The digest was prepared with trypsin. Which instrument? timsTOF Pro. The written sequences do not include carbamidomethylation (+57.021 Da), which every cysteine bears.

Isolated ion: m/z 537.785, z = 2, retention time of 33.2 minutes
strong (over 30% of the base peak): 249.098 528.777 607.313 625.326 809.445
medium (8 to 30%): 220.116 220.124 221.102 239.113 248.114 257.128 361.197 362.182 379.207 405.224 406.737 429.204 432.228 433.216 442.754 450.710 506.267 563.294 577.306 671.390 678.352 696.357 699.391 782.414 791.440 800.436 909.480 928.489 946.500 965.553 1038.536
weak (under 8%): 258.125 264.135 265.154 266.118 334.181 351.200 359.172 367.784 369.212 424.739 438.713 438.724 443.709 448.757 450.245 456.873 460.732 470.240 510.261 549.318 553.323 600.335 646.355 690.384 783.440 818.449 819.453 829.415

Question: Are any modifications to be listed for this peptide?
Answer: The answer is no.

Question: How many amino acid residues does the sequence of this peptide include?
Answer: 10 amino acid residues.

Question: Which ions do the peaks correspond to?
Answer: y(2)-H2O = 239.113; b(2)-H2O = 248.114; b(2)-NH3 = 249.098; y(2) = 257.128; b(2) = 266.118; b(3)-H2O = 361.197; b(3)-NH3 = 362.182; PVAT internal = 369.212; b(3) = 379.207; y(8)++ = 405.224; y(4) = 429.204; b(4)-H2O = 432.228; b(4)-NH3 = 433.216; b(4) = 450.245; PVATH internal = 506.267; y(5)-H2O = 510.261; precursor-H2O++ = 528.777; y(6)-H2O = 607.313; y(6) = 625.326; b(6) = 646.355; y(7)-H2O = 678.352; y(7) = 696.357; b(7)-H2O = 699.391; y(8)-H2O = 791.440; b(8)-H2O = 800.436; y(8) = 809.445; b(8) = 818.449; y(9)-H2O = 928.489; y(9) = 946.500

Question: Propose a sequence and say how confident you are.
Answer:
1) QHLAPVATHT [confident]

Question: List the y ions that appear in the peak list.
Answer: y2, y4, y6, y7, y8 and y9.

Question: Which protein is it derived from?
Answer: Inositol polyphosphate 1-phosphatase (INPP1, P21327), residues 391 to 400.

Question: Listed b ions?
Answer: b2, b3, b4, b6 and b8.

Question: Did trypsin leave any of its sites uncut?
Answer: Zero missed sites.